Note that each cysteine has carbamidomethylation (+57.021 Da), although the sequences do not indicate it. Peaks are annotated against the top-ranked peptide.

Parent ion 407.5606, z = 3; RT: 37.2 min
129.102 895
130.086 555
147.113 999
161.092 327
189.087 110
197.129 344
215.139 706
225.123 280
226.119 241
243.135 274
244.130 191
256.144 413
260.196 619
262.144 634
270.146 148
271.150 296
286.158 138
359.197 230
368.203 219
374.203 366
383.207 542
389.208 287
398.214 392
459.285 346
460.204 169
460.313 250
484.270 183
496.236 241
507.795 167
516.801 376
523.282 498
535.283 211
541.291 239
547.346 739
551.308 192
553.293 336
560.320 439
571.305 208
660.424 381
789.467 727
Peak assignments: {"129.102": "y_1-H2O+", "130.086": "y_1-NH3+", "147.113": "y_1+", "161.092": "a_2+", "189.087": "b_2+", "215.139": "int. EI-CO", "225.123": "int. EI-H2O", "243.135": "int. EI", "244.130": "int. N(+0.98)K", "260.196": "y_2+", "459.285": "y_8++", "460.204": "int. SN(+0.98)KE", "460.313": "y_4+", "507.795": "y_9-H2O++", "516.801": "y_9++", "547.346": "y_5+", "551.308": "y_10-H2O++", "560.320": "y_10++", "660.424": "y_6+", "789.467": "y_7+"}
Candidates: {"TSN(+0.98)KEISSILK": "90%"}
PTMs: deamidation on N3
Molecular formula: C52H93N13O20
Monoisotopic mass: 1219.6660 Da
Error: -4.9 ppm
Explained intensity: 59%
Source protein: Centrosomal protein of 170 kDa protein B (CEP170B, Q9Y4F5)
Taxon: Homo sapiens
Measured neutral mass: 1219.660 Da

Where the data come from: The sample analysed here came from Homo sapiens. The protease used was trypsin. The data were collected using HCD fragmentation.